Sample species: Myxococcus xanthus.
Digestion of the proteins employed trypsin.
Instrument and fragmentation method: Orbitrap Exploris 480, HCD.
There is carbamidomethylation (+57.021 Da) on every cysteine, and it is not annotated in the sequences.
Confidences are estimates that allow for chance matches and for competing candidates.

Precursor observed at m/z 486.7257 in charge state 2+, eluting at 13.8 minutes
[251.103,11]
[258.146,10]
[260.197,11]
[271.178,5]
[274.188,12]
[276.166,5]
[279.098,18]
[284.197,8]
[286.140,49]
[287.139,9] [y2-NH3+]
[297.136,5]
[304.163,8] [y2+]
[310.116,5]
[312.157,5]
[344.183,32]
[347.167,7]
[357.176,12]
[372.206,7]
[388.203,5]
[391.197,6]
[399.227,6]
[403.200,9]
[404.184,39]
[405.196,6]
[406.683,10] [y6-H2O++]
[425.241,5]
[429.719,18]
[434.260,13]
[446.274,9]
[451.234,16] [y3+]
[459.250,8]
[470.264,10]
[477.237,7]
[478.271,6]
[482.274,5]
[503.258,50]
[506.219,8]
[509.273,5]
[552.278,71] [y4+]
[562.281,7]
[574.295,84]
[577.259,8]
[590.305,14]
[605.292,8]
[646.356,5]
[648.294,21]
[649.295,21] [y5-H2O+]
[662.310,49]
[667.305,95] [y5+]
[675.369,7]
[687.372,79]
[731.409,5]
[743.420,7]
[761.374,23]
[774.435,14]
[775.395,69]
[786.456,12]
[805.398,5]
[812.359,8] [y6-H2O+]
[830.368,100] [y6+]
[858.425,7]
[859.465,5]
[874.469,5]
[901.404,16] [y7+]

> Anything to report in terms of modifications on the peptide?
Modifications to report: none.

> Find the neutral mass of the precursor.
By the relation M = (m/z − 1.00728) × 2, M is 971.437 Da.

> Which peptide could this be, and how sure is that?
AAYDTFER, almost certain, 99%

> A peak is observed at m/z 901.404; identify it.
The ion observed at m/z 901.404 is y7+. It represents the last 7 residues (AYDTFER), charge 1+.

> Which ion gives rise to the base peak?
m/z 830.368 is y6+: the last 6 residues (YDTFER), charge 1+.